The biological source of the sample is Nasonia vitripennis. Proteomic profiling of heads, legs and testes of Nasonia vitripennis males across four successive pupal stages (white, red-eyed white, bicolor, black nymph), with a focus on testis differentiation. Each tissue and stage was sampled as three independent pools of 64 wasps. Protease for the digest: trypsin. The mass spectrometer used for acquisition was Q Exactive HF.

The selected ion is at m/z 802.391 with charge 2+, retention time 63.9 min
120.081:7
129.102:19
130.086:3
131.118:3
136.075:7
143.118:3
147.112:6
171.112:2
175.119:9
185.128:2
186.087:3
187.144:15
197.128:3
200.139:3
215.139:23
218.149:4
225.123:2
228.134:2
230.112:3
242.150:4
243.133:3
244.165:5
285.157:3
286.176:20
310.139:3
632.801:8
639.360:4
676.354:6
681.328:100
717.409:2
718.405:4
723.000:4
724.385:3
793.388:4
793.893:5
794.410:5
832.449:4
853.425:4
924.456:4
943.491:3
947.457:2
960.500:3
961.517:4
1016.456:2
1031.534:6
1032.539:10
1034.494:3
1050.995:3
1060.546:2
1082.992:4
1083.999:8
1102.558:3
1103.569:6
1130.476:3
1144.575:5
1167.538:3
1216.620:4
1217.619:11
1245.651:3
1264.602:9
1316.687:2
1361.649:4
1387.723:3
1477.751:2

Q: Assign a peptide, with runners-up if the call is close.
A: ELPPDQAEYC(+57.02)ILR
Assignment confidence: confident, 99%

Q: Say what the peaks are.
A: 136.075 (Imm-Y), 175.119 (y1), 215.139 (a2), 225.123 (b2-18), 243.133 (b2), 310.139 (internal-PPD), 632.801 (y10(2+)), 681.328 (y11(2+)), 724.385 (y5), 793.388 (precursor-18(2+)), 793.893 (precursor-18(2+) 13C), 853.425 (y6), 924.456 (y7), 1034.494 (y8-18), 1167.538 (y9), 1264.602 (y10), 1361.649 (y11)
Probable second peptide in the scan: TLAVNAAQDATDLVAK (2+), giving 147.112 (y1), 218.149 (y2), 286.176 (b3), 717.409 (y7), 960.500 (y9), 1031.534 (y10), 1216.620 (y12)